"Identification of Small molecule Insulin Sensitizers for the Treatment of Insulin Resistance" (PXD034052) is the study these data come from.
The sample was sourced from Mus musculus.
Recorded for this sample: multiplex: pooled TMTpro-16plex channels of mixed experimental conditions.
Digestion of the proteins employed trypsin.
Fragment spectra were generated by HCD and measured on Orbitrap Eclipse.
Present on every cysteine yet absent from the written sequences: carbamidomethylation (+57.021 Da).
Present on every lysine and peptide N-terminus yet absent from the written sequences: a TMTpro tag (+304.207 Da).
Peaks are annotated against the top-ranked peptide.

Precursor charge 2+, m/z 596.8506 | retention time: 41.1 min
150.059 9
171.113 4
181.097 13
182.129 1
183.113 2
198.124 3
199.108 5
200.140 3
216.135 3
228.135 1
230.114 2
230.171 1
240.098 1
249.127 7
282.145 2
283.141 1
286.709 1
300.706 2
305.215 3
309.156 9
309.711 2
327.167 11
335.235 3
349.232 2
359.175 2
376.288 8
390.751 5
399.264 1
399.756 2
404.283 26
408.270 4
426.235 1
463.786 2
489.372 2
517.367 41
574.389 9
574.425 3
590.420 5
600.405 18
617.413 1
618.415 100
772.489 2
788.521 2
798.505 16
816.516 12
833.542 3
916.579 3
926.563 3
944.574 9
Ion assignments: y1 150.059; y2 249.127; b1 404.283; b2 517.367; b3 618.415; b5 816.516; b6 944.574; y3-H2O 359.175; b3-H2O 600.405; b5-H2O 798.505; b6-H2O 926.563; a1 376.288; a2 489.372; a3 590.420; a5 788.521; a6 916.579; int TP-CO 171.113; int TP-H2O 181.097; int TP 199.108; int QV-CO 200.140; int QV 228.135; int TQ 230.114; int PTQ-H2O 309.156; int PTQ 327.167; int PTQV 426.235; tag ion 305.215
Shortlist:
#1 VLTPTQVM, almost certain
PTMs: only the fixed ones
Molecular formula: C47[13C]7H94N10[15N]2O15S
Monoisotopic mass: 1191.6858 Da
Share of listed intensity explained: 84%
Observed mass: 1191.687 Da